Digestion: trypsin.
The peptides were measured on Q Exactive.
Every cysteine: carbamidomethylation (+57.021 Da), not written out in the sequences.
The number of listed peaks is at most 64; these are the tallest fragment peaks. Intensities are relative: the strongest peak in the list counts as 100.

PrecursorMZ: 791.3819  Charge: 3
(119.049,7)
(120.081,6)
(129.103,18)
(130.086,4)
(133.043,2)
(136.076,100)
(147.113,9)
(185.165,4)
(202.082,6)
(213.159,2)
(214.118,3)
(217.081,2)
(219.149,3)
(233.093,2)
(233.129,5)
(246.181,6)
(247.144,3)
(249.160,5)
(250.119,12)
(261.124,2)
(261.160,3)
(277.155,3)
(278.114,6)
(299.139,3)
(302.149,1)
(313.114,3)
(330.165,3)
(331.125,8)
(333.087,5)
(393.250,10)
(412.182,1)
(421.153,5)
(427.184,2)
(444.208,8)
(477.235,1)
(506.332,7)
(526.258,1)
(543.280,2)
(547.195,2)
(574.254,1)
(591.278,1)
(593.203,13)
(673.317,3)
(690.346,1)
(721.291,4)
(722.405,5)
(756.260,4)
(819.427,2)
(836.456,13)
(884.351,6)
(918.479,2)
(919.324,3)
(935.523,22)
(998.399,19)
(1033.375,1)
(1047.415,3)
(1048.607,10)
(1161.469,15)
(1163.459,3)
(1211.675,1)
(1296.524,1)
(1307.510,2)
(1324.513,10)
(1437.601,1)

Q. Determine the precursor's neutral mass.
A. The expression (m/z − 1.00728) × 3 evaluates to 2371.124 Da.

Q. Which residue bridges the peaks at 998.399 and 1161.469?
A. The residue mass of tyrosine (Y) is 163.063, which matches the gap of 163.070.

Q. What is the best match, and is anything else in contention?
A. NYKPYCGDYYIVNSELFVK
ID confidence: confident, 99%

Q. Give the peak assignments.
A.
- y_1, 147.113
- y_2, 246.181
- y_3, 393.250
- y_4, 506.332
- y_6, 722.405
- y_7, 836.456
- y_8, 935.523
- y_9, 1048.607
- y_10, 1211.675
- b_2, 278.114
- b_8, 998.399
- b_9, 1161.469
- b_10, 1324.513
- b_11, 1437.601
- y_1-18, 129.103
- y_1-17, 130.086
- y_7-17, 819.427
- y_8-17, 918.479
- b_10-17, 1307.510
- a_2, 250.119
- IV-28 internal, 185.165
- NS internal, 202.082
- IV internal, 213.159
- VN internal, 214.118
- SE internal, 217.081
- FV-28 internal, 219.149
- PY-28 internal, 233.129
- FV internal, 247.144
- YI-28 internal, 249.160
- PY internal, 261.124
- LF internal, 261.160
- YI internal, 277.155
- NSE-18 internal, 313.114
- SEL internal, 330.165
- NSE internal, 331.125
- CGD internal, 333.087
- PYC internal, 421.153
- NSEL internal, 444.208
- SELF internal, 477.235
- PYCGD internal, 593.203
- immonium F, 120.081
- immonium C(cam), 133.043
- immonium Y, 136.076

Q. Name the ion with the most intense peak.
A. Ion: immonium Y. m/z: 136.076. Corresponds to the immonium ion of tyrosine.